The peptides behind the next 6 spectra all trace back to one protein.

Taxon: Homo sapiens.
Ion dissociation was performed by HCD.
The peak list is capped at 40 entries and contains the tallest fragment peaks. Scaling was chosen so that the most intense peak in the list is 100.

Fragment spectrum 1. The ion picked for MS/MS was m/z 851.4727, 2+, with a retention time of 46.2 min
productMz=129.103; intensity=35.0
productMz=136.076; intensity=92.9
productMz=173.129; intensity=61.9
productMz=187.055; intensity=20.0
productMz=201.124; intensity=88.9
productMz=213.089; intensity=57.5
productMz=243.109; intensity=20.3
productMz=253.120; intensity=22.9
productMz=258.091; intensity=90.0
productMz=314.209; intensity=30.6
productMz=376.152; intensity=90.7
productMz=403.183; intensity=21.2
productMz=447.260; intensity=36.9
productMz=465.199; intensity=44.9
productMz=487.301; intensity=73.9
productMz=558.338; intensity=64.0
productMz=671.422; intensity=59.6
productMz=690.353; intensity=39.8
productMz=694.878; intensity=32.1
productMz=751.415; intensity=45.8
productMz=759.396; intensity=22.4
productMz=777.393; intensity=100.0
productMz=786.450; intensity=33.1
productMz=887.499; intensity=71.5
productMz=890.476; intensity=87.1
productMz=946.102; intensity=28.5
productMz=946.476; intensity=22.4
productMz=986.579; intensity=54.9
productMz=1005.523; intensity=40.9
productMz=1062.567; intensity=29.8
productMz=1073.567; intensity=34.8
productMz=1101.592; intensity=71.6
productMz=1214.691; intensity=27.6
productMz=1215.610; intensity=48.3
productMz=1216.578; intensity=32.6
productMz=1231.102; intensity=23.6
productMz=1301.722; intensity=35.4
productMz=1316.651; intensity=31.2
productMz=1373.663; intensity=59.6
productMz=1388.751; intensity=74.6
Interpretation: SIISSLDVTDIAPSRK
Posterior probability: 0.99
Peak identities:
129.103: y1-H2O
173.129: a2
201.124: b2
314.209: b3
403.183: SSLD internal
487.301: y4
558.338: y5
671.422: y6
694.878: y13++
751.415: y14++
786.450: y7
887.499: y8
986.579: y9
1101.592: y10
1214.691: y11
1301.722: y12
1388.751: y13

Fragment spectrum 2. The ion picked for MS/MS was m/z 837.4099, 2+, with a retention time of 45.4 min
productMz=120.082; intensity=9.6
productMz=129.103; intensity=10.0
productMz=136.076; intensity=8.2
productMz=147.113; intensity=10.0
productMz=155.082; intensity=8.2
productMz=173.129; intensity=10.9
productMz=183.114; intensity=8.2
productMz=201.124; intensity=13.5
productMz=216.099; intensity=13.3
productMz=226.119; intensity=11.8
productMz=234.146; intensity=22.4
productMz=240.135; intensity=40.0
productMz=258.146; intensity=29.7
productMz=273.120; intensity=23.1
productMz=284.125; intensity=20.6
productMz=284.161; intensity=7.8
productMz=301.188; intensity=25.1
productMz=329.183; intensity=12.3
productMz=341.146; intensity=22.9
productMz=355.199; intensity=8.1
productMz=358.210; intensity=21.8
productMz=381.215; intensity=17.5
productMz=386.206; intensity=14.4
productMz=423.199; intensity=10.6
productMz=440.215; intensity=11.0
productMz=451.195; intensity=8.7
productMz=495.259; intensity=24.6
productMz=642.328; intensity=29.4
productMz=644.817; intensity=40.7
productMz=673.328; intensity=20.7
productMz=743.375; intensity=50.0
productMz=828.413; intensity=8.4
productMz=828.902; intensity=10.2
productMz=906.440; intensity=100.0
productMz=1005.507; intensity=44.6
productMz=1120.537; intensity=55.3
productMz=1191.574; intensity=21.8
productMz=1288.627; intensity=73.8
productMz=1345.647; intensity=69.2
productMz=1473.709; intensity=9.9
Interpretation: LSGAGPADVYTFNFSK
Posterior probability: 0.99
Peak identities:
120.082: Imm-F
129.103: y1-H2O
136.076: Imm-Y
147.113: y1
155.082: GP internal
173.129: a2
183.114: b2-H2O
201.124: b2
216.099: SGA internal
226.119: AGP internal
234.146: y2
240.135: b3-H2O
258.146: b3
273.120: SGAG internal
284.125: PAD internal
301.188: a4
329.183: b4
341.146: GPAD internal
358.210: a5
381.215: y3
386.206: b5
495.259: y4
642.328: y5
644.817: y11++
673.328: y12++
743.375: y6
828.413: parent-H2O++
828.902: parent-NH3++
906.440: y7
1005.507: y8
1120.537: y9
1191.574: y10
1288.627: y11
1345.647: y12
1473.709: y14

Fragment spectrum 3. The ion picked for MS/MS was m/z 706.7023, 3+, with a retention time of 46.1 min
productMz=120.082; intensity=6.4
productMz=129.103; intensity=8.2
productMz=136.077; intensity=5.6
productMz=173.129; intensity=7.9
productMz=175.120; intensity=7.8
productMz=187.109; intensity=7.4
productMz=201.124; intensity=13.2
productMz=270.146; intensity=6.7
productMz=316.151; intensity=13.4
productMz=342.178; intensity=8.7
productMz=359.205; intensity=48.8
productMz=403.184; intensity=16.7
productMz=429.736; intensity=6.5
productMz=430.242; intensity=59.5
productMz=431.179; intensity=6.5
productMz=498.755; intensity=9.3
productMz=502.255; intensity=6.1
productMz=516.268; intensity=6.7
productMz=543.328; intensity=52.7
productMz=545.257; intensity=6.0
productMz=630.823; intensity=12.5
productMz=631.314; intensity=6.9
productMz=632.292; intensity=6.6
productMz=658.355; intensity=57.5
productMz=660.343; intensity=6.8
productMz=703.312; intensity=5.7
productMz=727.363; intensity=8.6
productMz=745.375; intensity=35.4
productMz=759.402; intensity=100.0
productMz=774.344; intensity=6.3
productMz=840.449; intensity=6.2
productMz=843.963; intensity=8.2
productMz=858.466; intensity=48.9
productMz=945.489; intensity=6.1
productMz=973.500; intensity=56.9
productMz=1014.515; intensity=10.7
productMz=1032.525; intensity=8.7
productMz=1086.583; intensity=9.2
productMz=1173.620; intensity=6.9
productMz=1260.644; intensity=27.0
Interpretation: VSKDDSIISSLDVTDIAPSR
Posterior probability: 0.99
Peak identities:
173.129: SI-CO internal
175.120: y1
187.109: b2
201.124: SI internal
316.151: DSI internal
342.178: y3-NH3
359.205: y3
403.184: SSLD internal
429.736: b8++
430.242: y4
431.179: DDSI internal
543.328: y5
545.257: b5
630.823: b12++
632.292: b6
658.355: y6
727.363: b7-H2O
745.375: b7
759.402: y7
840.449: b8-H2O
858.466: b8
945.489: b9
973.500: y9
1014.515: b10-H2O
1032.525: b10
1086.583: y10
1173.620: y11
1260.644: b12

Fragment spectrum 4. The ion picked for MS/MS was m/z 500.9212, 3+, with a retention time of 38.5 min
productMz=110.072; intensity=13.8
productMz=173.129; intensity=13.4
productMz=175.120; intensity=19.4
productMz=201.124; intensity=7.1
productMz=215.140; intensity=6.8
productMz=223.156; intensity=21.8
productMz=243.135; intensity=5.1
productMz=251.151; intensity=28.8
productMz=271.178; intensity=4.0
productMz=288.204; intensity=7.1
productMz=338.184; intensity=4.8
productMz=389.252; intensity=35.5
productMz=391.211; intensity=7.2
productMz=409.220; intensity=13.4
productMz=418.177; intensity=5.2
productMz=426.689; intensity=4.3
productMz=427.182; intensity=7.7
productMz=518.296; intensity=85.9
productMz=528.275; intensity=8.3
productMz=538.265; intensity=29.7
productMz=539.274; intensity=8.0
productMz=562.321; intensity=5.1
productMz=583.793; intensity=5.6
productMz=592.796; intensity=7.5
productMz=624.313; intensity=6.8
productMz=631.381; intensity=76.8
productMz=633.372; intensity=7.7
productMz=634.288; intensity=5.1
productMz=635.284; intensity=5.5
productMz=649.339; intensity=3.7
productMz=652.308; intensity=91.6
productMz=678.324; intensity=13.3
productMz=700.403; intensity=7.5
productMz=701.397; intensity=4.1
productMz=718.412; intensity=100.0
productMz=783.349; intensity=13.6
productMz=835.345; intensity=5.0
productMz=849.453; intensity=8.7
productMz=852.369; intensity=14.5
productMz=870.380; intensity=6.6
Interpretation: HISAENMSLETLR
Posterior probability: 0.99
Peak identities:
110.072: Imm-H
173.129: IS-CO internal
175.120: y1
201.124: IS internal
215.140: TL internal
223.156: a2
243.135: LE internal
251.151: b2
271.178: y2-NH3
288.204: y2
338.184: b3
389.252: y3
391.211: b4-H2O
409.220: b4
426.689: b8-H2O++
427.182: b8-NH3++
518.296: y4
538.265: b5
624.313: a6
631.381: y5
635.284: b6-NH3
652.308: b6
700.403: y6-H2O
718.412: y6
783.349: b7
849.453: y7
852.369: b8-H2O
870.380: b8

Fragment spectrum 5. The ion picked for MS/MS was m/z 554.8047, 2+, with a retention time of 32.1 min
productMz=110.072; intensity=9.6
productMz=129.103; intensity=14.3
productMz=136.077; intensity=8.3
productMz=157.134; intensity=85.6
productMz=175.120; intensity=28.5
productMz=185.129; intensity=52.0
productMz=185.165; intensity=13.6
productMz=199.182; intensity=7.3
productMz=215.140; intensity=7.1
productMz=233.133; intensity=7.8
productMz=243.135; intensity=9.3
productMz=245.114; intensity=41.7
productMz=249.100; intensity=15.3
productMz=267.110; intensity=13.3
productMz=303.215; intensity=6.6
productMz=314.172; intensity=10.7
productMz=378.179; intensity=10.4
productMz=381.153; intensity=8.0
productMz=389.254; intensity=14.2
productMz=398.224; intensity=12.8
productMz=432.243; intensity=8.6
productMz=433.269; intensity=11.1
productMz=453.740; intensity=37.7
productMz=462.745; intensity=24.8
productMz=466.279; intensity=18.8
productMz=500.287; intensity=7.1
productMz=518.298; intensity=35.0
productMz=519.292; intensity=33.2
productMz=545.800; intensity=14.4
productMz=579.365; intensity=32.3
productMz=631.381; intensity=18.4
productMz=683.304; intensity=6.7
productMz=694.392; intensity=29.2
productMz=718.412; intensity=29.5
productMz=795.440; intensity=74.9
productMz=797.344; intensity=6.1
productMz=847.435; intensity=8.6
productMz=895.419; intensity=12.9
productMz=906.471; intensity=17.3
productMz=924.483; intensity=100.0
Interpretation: ALETDLYKR
Posterior probability: 0.99
Peak identities:
136.077: Imm-Y
157.134: a2
175.120: y1
185.129: b2
215.140: LE-CO internal
243.135: LE internal
303.215: y2
314.172: b3
398.224: y6++
453.740: y7-H2O++
462.745: y7++
466.279: y3
519.292: y8++
545.800: parent-H2O++
579.365: y4
694.392: y5
795.440: y6
906.471: y7-H2O
924.483: y7

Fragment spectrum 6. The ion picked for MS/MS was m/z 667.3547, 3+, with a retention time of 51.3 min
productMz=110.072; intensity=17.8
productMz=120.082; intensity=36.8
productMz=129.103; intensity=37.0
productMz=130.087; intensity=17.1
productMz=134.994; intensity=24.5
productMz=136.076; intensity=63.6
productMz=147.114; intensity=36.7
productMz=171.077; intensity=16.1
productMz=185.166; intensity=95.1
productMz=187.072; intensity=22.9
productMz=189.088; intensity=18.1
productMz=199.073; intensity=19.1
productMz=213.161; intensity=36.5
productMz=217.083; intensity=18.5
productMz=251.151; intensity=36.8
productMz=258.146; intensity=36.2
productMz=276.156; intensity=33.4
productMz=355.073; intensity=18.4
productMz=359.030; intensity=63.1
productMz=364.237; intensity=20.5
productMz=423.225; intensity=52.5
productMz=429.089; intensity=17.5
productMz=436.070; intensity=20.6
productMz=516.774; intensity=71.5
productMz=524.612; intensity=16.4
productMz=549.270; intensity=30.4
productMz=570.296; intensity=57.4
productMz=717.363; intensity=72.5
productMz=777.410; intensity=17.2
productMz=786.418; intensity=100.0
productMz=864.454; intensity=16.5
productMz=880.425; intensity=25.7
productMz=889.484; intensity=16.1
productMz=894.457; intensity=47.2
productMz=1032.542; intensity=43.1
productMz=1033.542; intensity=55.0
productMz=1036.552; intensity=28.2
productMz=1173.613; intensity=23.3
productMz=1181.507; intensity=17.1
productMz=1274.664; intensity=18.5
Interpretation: LVSEPSITHFLQVSWEK
Posterior probability: 0.99
Peak identities:
110.072: Imm-H
120.082: Imm-F
129.103: y1-H2O
130.087: y1-NH3
147.114: y1
185.166: a2
189.088: SE-CO internal
199.073: SE-H2O internal
213.161: b2
217.083: SE internal
258.146: y2-H2O
276.156: y2
549.270: y4
777.410: y13-H2O++
786.418: y13++
889.484: y7
894.457: y15++
1036.552: y8
1173.613: y9
1274.664: y10

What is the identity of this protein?
DNA repair protein XRCC4 (XRCC4, Q13426).

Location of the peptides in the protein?
LVSEPSITHFLQVSWEK (10-26), LSGAGPADVYTFNFSK (75-90), ALETDLYKR (171-179), VSKDDSIISSLDVTDIAPSR (251-270), SIISSLDVTDIAPSRK (256-271), HISAENMSLETLR (313-325).

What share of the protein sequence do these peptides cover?
23%, that is 76 of 336 residues.